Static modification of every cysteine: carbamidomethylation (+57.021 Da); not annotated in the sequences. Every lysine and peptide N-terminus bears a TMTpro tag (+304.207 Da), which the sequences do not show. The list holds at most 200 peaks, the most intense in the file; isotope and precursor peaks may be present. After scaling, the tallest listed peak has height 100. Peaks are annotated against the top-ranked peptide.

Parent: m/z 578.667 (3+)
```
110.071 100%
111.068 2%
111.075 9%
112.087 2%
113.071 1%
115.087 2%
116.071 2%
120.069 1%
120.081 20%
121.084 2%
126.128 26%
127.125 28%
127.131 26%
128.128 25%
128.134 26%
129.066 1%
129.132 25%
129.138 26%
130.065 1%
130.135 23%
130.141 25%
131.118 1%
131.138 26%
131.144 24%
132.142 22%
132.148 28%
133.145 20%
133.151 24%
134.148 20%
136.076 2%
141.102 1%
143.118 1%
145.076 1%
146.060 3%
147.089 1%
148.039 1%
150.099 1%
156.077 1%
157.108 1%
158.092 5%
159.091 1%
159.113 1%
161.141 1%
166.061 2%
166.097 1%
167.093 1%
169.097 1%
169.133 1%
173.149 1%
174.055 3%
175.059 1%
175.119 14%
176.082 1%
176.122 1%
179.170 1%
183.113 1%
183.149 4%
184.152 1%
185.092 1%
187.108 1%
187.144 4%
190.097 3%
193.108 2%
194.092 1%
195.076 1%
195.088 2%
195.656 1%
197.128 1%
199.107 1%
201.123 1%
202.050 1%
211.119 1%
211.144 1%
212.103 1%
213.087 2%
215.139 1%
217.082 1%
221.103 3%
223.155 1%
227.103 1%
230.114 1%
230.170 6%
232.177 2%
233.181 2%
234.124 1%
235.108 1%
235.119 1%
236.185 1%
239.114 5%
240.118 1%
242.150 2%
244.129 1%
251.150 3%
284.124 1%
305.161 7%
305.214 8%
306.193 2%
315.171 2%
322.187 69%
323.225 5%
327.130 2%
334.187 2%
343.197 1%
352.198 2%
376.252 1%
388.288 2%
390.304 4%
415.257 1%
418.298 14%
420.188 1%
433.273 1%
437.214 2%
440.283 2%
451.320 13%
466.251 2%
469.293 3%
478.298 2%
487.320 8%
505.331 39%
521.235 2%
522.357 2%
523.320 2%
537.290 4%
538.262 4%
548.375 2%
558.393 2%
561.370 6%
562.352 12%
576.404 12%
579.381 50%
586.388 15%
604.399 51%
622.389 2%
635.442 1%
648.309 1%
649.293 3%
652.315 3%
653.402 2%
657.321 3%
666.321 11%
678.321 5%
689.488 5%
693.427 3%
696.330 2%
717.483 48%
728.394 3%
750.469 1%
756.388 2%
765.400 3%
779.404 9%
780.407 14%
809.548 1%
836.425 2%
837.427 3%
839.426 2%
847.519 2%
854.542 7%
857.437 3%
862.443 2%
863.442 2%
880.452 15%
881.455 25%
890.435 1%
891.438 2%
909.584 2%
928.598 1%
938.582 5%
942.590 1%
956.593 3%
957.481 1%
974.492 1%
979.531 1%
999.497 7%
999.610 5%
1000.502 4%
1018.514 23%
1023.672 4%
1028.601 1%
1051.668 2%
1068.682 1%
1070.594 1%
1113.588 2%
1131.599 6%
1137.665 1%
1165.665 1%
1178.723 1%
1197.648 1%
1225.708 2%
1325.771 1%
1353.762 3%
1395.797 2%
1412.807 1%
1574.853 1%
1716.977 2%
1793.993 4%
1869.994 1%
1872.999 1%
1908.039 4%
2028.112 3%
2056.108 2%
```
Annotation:
175.119  y(1)
322.187  y(2)
437.214  y(3)
538.262  y(4)
666.321  y(5)
779.404  y(6)
880.452  y(7)
418.298  b(1)
505.331  b(2)
604.399  b(3)
717.483  b(4)
854.542  b(5)
478.298  b(6)++
1068.682  b(7)
1412.807  b(10)
157.108  y(1)-H2O
158.092  y(1)-NH3
305.161  y(2)-NH3
420.188  y(3)-NH3
521.235  y(4)-NH3
648.309  y(5)-H2O
649.293  y(5)-NH3
862.443  y(7)-H2O
999.497  y(8)-H2O
487.320  b(2)-H2O
586.388  b(3)-H2O
469.293  b(6)-H2O++
1178.723  b(8)-H2O
390.304  a(1)
576.404  a(3)
689.488  a(4)
159.113  SV-CO internal
169.097  SV-H2O internal
187.108  SV internal
187.144  TL-CO internal
197.128  TL-H2O internal
211.119  HT-CO internal
212.103  QT-H2O internal
215.139  TL internal
217.082  TD internal
221.103  HT-H2O internal
223.155  IH-CO internal
230.114  QT internal
239.114  HT internal
242.150  LQ internal
251.150  IH internal
334.187  IHT-H2O internal
343.197  TLQ internal
352.198  IHT internal
110.071  immonium H
112.087  immonium R-NH3
120.081  immonium F
305.214  cleaved tag
126.128  reporter ion
127.125  reporter ion
127.131  reporter ion
128.128  reporter ion
128.134  reporter ion
129.132  reporter ion
129.138  reporter ion
130.135  reporter ion
130.141  reporter ion
131.138  reporter ion
131.144  reporter ion
132.142  reporter ion
132.148  reporter ion
133.145  reporter ion
133.151  reporter ion
134.148  reporter ion
111.075  immonium H M+1
121.084  immonium F M+1
176.122  y(1) M+1
240.118  HT internal M+1
1000.502  y(8)-H2O M+1
First choice: ISVIHTLQTDFR - near certain
Modifications: only the fixed ones; Formula: C72[13C]7H129N19[15N]2O22; Matched intensity: 72%; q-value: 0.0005; Protein match: SPRY domain-containing protein 4 (Spryd4, Q4FZT8); Position in protein: 170-181; Taxon: Rattus norvegicus

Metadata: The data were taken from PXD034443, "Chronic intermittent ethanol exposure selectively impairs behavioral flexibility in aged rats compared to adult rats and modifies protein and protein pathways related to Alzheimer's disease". Organism of origin: Rattus norvegicus. Sample conditions: material: hippocampus; time: young adult (8 weeks old at start); tmt mix: ethanol gavage and water gavage rats; fraction: 13. enzyme=trypsin. The instrument in this experiment was Q Exactive HF.